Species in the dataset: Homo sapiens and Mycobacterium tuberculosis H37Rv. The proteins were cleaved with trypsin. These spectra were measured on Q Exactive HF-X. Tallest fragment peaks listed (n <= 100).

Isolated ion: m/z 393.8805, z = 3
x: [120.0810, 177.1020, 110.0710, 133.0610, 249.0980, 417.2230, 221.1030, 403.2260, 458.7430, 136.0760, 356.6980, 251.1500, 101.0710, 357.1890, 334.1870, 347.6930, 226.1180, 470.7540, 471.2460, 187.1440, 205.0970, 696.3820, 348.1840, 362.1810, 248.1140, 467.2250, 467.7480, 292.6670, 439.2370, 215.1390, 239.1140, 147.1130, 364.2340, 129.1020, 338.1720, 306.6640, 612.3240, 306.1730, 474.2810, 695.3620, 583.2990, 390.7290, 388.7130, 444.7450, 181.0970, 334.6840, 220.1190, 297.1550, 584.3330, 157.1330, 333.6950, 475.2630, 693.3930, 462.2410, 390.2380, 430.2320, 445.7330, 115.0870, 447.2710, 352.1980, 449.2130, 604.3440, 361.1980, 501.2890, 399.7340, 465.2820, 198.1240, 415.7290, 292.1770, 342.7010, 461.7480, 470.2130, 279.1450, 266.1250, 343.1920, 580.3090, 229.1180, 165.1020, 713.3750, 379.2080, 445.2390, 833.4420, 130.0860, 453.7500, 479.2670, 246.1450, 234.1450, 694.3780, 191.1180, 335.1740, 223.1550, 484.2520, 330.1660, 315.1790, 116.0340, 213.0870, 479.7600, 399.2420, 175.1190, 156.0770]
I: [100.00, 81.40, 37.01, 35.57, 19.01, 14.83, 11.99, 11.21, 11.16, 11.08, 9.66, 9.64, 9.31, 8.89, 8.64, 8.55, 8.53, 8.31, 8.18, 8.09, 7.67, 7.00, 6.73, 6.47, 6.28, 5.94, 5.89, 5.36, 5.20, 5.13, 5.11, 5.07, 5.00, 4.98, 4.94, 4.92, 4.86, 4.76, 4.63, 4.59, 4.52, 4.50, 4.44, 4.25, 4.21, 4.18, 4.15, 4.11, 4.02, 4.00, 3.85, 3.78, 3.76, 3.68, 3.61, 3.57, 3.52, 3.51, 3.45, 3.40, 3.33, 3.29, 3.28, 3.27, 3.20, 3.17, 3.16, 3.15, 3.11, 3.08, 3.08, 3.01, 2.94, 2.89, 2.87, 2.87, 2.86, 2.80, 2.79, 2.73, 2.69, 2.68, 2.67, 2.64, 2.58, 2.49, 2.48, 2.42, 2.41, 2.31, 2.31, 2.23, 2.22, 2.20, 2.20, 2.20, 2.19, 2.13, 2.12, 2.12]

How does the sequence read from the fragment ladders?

A neutral mass of 1178.620 Da follows from the precursor at m/z 393.8805 with charge 3+.

The y series goes from the C-terminus, and its starting value is water plus a proton (19.018):
y1 133.0610: +114.0432 = N
y2 246.1450: +113.0840 = L/I
y4 484.2520: +238.1070 = possibly H + T
Gap between the last y ion and the whole peptide (MH+): 695.37 = a gap that this step does not resolve

b series | from N-terminus | start H+ (1.007):
b2 205.0970: +204.0897 = possibly F + G
b4 470.2130: +265.1160 = possibly H + Q
b5 583.2990: +113.0860 = L/I
b6 696.3820: +113.0830 = L/I
b7 833.4420: +137.0600 = H
MH+ - H2O - last b ion: 328.17 = a gap that this step does not resolve

From b 833.4420, y 246.1450 and the neutral mass: 101.05 = T

Partial sequence: [204.0897 Da][265.1160 Da]LLHTLN. L is written for L/I.

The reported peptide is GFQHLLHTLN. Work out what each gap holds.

- GF: calculated 204.090, observed 204.0897
- QH: calculated 265.117, observed 265.1160
The whole peptide comes to 1178.620 Da, against 1178.620 measured.

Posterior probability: 0.99
Fragment matches: imm Q (101.0710) | imm H (110.0710) | y(1)-NH3 (116.0340) | imm F (120.0810) | y(1) (133.0610) | a(2) (177.1020) | internal-TL-CO (187.1440) | b(2) (205.0970) | internal-TL (215.1390) | internal-HT-H2O (221.1030) | internal-HL-CO (223.1550) | y(2)-NH3 (229.1180) | internal-HT (239.1140) | y(2) (246.1450) | internal-HL (251.1500) | internal-QH (266.1250) | y(3)-NH3 (330.1660) | internal-LHT-H2O (334.1870) | internal-LHT (352.1980) | internal-HLL (364.2340) | internal-QHL (379.2080) | y(7)-NH3^2 (415.7290) | b(7)^2 (417.2230) | b(8)-H2O^2 (458.7430) | internal-LLHT (465.2820) | y(4)-NH3 (467.2250) | b(8)^2 (467.7480) | b(4) (470.2130) | y(8)-H2O^2 (479.2670) | y(8)-NH3^2 (479.7600) | y(4) (484.2520) | y(5)-NH3 (580.3090) | b(5) (583.2990) | y(6)-NH3 (693.3930) | b(6) (696.3820) | b(7) (833.4420)